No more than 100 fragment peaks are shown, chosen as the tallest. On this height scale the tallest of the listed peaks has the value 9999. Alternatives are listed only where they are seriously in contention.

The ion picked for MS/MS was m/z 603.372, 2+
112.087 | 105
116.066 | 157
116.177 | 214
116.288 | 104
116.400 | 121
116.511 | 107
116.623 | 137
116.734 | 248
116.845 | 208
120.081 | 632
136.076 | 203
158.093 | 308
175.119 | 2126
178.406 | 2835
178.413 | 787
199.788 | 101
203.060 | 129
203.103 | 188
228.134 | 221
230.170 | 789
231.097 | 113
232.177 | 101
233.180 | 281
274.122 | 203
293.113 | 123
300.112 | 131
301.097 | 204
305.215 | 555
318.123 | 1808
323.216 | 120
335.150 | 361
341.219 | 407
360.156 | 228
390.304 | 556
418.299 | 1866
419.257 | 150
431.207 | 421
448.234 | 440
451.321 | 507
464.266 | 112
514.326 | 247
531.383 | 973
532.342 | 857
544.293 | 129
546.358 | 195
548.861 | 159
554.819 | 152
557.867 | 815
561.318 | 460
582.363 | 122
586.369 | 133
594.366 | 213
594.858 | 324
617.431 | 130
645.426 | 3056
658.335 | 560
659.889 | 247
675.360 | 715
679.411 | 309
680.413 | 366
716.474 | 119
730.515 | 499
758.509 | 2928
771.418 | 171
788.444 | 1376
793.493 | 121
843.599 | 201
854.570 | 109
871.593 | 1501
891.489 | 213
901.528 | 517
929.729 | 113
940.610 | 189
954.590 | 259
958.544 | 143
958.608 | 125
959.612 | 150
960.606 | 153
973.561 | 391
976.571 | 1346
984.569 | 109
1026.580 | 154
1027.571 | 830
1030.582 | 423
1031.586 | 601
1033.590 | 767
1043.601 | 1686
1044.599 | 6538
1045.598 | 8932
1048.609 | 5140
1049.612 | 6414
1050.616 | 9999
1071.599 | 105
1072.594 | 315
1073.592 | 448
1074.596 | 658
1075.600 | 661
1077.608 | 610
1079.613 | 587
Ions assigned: 175.119: y1, 335.150: y2, 448.234: y3, 561.318: y4, 675.360: y5, 788.444: y6, 418.299: b1, 531.383: b2, 645.426: b3, 758.509: b4, 871.593: b5, 158.093: y1-17, 318.123: y2-17, 431.207: y3-17, 544.293: y4-17, 658.335: y5-17, 771.418: y6-17, 854.570: b5-17, 390.304: a1, 617.431: a3, 730.515: a4, 843.599: a5, 594.366: p-18(2+), 594.858: p-17(2+), 341.219: LNL internal, 112.087: imm R-17, 305.215: tag ion
Top hit: [+304.2071]-LLNLLC[+57.0215]R (0.99)
Modifications: a TMTpro tag on the N-terminus and carbamidomethylation on C6; Theoretical neutral mass: 1204.7287 Da; Matched intensity: 26%; Species: Homo sapiens; Observed mass: 1204.729 Da

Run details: The sample derives from Homo sapiens. Sample conditions: strain: HCT116; material: cell lysate; extract: soluble fraction after 48-58 °C heat gradient; multiplexed treatments: water control, O-acetyl-ADP-ribose, ADP-ribose, nicotinamide, NAD, AMP (1 mM each). Enzyme used for proteolysis: trypsin. The spectra come from Orbitrap Fusion Lumos, and fragmentation was by HCD.